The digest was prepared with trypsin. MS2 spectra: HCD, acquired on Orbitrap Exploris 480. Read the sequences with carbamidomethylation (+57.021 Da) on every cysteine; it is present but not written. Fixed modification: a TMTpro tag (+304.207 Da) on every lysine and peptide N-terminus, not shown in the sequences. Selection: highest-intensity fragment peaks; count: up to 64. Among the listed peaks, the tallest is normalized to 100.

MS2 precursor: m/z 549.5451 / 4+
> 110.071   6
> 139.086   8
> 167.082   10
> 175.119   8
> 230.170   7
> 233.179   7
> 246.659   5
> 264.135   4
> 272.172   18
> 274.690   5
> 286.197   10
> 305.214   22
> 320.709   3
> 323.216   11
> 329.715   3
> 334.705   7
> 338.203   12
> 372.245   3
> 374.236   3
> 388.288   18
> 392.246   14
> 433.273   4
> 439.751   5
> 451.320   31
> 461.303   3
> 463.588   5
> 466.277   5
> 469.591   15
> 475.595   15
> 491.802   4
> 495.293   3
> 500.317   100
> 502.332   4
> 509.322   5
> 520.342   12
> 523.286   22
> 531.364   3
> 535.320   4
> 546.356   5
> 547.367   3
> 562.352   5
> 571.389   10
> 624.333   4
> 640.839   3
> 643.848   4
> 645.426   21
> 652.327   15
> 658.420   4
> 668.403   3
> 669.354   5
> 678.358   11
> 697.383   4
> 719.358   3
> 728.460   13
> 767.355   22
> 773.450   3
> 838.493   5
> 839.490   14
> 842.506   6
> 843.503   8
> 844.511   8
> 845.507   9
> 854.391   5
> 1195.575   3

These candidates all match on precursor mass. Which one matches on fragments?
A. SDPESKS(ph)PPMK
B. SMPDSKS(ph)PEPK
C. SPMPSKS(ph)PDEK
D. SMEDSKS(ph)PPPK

D, namely SMEDSKS(ph)PPPK.

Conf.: 99%
Fragment annotation: y2^2+ (274.690); tag ion (305.214); y3^2+ (323.216); b1 (392.246); y1 (451.320); a2 (495.293); b2 (523.286); a3 (624.333); b6^2+ (643.848); y3 (645.426); b3 (652.327); b7-H3PO4^2+ (678.358); b4 (767.355); b5 (854.391)